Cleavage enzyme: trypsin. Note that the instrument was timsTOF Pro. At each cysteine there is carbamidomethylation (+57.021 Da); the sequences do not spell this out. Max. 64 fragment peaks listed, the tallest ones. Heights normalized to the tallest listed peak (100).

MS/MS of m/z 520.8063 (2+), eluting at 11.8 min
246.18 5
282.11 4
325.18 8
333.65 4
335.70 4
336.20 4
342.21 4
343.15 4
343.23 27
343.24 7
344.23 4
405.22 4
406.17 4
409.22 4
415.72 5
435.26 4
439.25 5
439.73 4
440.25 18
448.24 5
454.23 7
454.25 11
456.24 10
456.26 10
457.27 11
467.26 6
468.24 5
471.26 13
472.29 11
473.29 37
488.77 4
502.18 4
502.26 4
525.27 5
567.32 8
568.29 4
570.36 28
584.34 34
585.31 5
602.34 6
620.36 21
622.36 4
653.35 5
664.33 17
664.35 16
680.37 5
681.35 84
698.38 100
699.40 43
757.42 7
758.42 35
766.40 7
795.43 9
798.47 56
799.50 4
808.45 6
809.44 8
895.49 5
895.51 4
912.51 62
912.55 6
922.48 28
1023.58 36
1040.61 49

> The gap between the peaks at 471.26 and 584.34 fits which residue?
For a gap of 113.08, the match is leucine or isoleucine (L/I), with residue mass 113.08.

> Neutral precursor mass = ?
1039.598 Da, where the mass equals 2 times (m/z − 1.00728).

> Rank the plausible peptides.
KNVELNPVK (confidence 99%)

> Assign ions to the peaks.
246.18 is y2 | 343.23 is y3 | 457.27 is y4 | 570.36 is y5 | 699.40 is y6 | 798.47 is y7 | 912.51 is y8 | 342.21 is b3 | 471.26 is b4 | 584.34 is b5 | 698.38 is b6 | 795.43 is b7 | 440.25 is y4-17 | 895.49 is y8-17 | 448.24 is y8-17^2 | 325.18 is b3-17 | 454.23 is b4-17 | 567.32 is b5-17 | 680.37 is b6-18 | 681.35 is b6-17 | 1040.61 is p | 456.24 is internal NVEL